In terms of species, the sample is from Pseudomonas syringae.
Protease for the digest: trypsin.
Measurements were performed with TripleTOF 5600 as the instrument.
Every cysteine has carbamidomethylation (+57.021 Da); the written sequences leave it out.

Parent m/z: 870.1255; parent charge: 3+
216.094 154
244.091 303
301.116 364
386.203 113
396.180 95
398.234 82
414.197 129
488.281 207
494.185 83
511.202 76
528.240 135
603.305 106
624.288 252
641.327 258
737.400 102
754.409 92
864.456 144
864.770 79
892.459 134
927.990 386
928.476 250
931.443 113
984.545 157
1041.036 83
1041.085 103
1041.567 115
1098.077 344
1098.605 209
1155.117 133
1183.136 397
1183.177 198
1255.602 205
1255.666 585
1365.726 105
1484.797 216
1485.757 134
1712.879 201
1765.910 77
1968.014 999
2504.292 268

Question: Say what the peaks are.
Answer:
488.28: y4
603.31: y5 +D
931.44: y8 +DNV
1255.67: y11 +PVK
1484.80: y13 +TQ
1712.88: y15 +EV
892.46: y16++ +A
927.99: y17++ +A
1968.01: y18 +I
1041.09: y19++ +I
1098.08: y20++ +N
1183.14: y22++ +GL
244.09: b2 +NE
301.12: b3 +G
414.20: b4 +L
528.24: b5 +N
641.33: b6 +I
754.41: b7 +I
1365.73: y12-H2O
1765.91: y16-H2O
396.18: b4-H2O
624.29: b6-NH3
216.09: a2
386.20: a4
864.46: parent-NH3+++

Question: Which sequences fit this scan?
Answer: NEGLNIIAAEVTQPVKDNVDIAER (0.99)

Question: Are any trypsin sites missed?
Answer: The enzyme failed to cut after K16, giving a count of 1.

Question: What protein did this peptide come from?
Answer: Nickel ABC transporter substrate-binding protein (CFBP3840_03111, A0A2K4WWG6), residues 204 to 227.